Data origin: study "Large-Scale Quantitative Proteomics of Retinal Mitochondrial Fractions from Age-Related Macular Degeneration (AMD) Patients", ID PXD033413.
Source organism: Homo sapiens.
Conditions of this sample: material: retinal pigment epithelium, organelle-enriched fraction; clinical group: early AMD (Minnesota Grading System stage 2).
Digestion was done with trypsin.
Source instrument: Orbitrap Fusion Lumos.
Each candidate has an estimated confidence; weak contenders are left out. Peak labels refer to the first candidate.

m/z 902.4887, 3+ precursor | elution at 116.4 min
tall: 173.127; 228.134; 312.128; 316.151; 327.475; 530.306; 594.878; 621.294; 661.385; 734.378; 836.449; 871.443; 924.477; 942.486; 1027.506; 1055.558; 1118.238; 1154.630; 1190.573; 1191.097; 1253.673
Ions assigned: 173.127 is a2, 228.134 is internal LGG, 312.128 is internal SSH, 316.151 is b3, 621.294 is y7, 734.378 is y8, 871.443 is y9, 924.477 is b9, 942.486 is y10, 1055.558 is y11, 1154.630 is y12
Proposed peptide: TVDLSSHLAKVTAEVVLAHLGGGSTSR (90%)
Mods: none
Chemical formula: C116H197N35O39
Monoisotopic mass: 2704.4508 Da
Bonds covered: 8 of 26
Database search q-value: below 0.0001
Source protein: Dolichyl-diphosphooligosaccharide--protein glycosyltransferase subunit 1 (RPN1, P04843)
Residues the ladder does not order: T1-D3, L4-A9, K10-V15, G21-R27